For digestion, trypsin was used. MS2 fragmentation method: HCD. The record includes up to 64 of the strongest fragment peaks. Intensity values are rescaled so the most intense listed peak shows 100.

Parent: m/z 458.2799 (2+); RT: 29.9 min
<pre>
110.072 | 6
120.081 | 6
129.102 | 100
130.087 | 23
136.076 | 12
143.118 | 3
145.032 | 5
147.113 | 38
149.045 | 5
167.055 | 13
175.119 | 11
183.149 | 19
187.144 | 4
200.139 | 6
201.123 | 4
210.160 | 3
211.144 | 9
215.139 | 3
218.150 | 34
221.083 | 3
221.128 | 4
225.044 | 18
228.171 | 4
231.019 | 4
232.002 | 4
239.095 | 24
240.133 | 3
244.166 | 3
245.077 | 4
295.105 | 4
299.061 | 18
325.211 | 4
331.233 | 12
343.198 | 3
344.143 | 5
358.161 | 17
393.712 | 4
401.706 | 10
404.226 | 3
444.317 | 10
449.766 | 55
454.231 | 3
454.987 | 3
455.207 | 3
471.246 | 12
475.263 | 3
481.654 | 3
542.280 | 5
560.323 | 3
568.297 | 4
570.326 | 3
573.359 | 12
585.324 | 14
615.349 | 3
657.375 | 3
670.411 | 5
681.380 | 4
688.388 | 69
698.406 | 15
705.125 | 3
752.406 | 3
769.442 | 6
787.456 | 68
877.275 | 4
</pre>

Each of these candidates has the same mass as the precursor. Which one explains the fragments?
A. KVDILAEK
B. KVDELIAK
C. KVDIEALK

Candidate B: KVDELIAK. The matched b and y ions number 7 for A, 12 for B and 9 for C.

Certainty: 99%
Peak assignments:
y1: 147.113
y2: 218.150
y3: 331.233
y4: 444.317
y5: 573.359
y6: 688.388
y7: 787.456
b2: 228.171
b3: 343.198
b5: 585.324
b6: 698.406
b7: 769.442
y1-18: 129.102
y1-17: 130.087
y2-18: 200.139
y2-17: 201.123
b2-18: 210.160
b2-17: 211.144
b4-18: 454.231
b4-17: 455.207
b5-17: 568.297
b6-17: 681.380
a6: 670.411
precursor-17^2+: 449.766
internal-DE: 245.077
internal-VDE: 344.143
internal-DEL: 358.161
internal-DELI: 471.246